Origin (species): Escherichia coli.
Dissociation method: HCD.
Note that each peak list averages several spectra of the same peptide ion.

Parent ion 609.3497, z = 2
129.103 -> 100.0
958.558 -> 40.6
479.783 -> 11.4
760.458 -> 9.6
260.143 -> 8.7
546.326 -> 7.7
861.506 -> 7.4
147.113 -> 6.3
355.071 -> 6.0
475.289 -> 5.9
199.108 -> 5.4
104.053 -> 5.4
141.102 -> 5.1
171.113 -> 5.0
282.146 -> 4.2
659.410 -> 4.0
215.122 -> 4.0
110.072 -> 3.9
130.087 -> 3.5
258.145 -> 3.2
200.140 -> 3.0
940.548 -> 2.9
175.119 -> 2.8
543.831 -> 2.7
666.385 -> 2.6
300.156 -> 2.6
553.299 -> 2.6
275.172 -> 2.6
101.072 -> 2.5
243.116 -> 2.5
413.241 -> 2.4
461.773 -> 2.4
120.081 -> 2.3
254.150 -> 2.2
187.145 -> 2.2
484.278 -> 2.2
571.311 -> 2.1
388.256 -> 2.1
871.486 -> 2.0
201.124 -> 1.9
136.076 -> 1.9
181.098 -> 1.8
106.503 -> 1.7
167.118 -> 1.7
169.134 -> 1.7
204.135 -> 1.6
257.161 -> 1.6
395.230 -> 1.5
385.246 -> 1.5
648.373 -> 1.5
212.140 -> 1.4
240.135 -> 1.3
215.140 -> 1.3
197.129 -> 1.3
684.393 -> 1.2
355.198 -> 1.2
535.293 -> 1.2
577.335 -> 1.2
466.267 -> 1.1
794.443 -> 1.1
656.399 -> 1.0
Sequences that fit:
- MKPTTIASLQK	99%
Elemental formula: C53H96N14O16S; Intensity explained: 75%; Bond coverage: 10 of 10
Assignments:
101.07	Q immonium
104.05	M immonium
129.10	y1-H2O
130.09	y1-NH3
147.11	y1
243.12	b2-NH3
257.16	y2-H2O
258.15	y2-NH3
260.14	b2
275.17	y2
282.15	int PTT-H2O
300.16	int PTT
385.25	int IASL
388.26	y3
413.24	int PTTI
475.29	y4
479.78	y9^2
484.28	int PTTIA
543.83	y10^2
546.33	y5
571.31	int PTTIAS
659.41	y6
760.46	y7
861.51	y8
940.55	y9-H2O
958.56	y9